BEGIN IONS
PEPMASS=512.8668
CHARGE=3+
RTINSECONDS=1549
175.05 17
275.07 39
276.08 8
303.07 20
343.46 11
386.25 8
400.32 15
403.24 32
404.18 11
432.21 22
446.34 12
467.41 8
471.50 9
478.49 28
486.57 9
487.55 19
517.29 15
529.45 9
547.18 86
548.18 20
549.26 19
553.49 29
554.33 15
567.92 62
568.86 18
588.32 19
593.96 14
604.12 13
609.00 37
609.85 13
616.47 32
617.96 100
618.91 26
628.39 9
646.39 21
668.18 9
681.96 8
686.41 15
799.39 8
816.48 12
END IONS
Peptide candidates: {"C(cam)C(cam)E(-h2o)DGMRENPMR": "80%"}
Measured neutral mass: 1535.579 Da
Identified fragments: 547.18 [b4] | 567.92 [b9++] | 609.00 [y10++] | 403.24 [y3] | 616.47 [b10++] | 553.49 [y9++] | 432.21 [b3] | 646.39 [y5] | 548.18 [b4 isotope] | 303.07 [b2-H2O] | 175.05 [y1] | 517.29 [y4] | 604.12 [b5] | 446.34 [b7++] | 386.25 [y3-NH3] | 467.41 [y7++] | 681.96 [b11++]

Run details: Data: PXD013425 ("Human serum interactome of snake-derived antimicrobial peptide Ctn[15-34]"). The sample was taken from Homo sapiens. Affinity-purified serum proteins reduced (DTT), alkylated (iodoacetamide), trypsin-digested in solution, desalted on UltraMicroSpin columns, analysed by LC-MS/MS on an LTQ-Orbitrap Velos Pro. Peptides were produced with trypsin as the protease. The peptide ions were fragmented by CID; the mass spectrometer was LTQ Orbitrap Velos. MS2 resolution: low (0.5 m/z tolerance).